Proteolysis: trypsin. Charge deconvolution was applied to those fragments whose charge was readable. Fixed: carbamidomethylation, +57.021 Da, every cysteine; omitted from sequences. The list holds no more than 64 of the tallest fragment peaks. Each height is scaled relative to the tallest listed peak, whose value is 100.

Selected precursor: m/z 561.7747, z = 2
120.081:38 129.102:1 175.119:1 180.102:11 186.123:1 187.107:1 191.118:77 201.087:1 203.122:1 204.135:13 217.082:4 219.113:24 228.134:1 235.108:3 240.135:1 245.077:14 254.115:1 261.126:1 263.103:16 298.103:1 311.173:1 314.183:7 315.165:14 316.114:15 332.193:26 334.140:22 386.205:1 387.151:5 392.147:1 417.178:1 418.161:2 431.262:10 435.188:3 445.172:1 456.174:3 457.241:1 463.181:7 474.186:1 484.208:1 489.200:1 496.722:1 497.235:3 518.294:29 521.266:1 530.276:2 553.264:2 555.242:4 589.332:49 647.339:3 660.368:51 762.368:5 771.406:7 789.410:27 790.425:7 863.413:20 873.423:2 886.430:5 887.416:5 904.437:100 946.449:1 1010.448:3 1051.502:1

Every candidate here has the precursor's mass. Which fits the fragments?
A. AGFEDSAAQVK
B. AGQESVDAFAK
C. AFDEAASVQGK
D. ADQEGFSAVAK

(C)
b and y ion matches: 1 for A, 1 for B, 12 for C and 1 for D.

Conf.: 99%
Assignments: immonium F (120.081) | y1-18 (129.102) | y2-18 (186.123) | y2-17 (187.107) | a2 (191.118) | int EA (201.087) | y2 (204.135) | int DE-28 (217.082) | b2 (219.113) | int VQ (228.134) | int FD-28 (235.108) | int DE (245.077) | int FD (263.103) | int DEA-18 (298.103) | y3-18 (314.183) | y3-17 (315.165) | int DEA (316.114) | y3 (332.193) | b3 (334.140) | y8-18(2+) (386.205) | int DEAA (387.151) | int FDE (392.147) | y4 (431.262) | a4 (435.188) | b4-18 (445.172) | b4 (463.181) | y5 (518.294) | precursor-17(2+) (553.264) | y6 (589.332) | y7 (660.368) | y8-18 (771.406) | y8 (789.410) | y9-18 (886.430) | y9-17 (887.416) | y9 (904.437) | y10 (1051.502)